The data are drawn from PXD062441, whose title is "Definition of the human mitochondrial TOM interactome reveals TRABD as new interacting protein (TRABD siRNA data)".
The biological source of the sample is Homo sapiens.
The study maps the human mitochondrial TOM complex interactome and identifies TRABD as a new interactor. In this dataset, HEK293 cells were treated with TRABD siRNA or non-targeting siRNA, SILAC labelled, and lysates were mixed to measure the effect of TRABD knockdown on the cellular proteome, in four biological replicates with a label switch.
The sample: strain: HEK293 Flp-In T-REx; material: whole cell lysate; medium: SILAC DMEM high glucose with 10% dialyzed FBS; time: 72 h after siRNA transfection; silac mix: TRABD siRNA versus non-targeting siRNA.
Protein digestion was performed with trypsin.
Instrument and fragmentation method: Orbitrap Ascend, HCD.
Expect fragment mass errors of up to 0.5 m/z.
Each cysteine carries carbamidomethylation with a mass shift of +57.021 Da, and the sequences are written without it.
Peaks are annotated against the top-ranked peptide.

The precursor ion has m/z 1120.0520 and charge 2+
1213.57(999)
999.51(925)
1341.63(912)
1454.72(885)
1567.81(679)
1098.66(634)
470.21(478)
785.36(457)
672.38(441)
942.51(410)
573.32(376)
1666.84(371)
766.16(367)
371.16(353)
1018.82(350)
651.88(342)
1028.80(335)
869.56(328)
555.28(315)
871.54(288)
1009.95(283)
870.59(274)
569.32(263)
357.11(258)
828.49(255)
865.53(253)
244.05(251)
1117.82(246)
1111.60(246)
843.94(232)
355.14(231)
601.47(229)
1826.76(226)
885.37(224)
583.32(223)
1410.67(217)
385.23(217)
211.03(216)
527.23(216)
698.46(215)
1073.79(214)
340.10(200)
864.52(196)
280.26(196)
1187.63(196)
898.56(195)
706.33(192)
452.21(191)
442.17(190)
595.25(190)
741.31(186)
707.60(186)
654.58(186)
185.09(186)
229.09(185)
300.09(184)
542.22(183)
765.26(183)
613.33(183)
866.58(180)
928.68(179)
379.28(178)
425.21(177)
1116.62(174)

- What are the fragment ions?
  355.14: y3 +LGR(+10), 555.28: y5 +AE, 741.31: y6 +W, 828.49: y7 +S, 885.37: y8 +G, 942.51: y9 +G, 999.51: y10 +G, 1098.66: y11 +V, 1213.57: y12 +D, 1341.63: y13 +Q, 1454.72: y14 +L, 1567.81: y15 +L, 1666.84: y16 +V, 1826.76: y17 +C, 300.09: b3 +SDP, 573.32: b5 +LC, 672.38: b6 +V, 785.36: b7 +L, 898.56: b8 +L, 385.23: a4, 185.09: y1 or b2-H2O

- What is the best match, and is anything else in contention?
  SDPLCVLLQDVGGGSWAELGR(+10)
Reliability: 99%

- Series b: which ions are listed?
  b3, b5, b6, b7 and b8.

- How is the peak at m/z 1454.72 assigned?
  The ion y14 accounts for m/z 1454.72: the last 14 residues (LQDVGGGSWAELGR), charge 1+.

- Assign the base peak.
  The peak at m/z 1213.57 belongs to y12, i.e. the last 12 residues (DVGGGSWAELGR), charge 1+.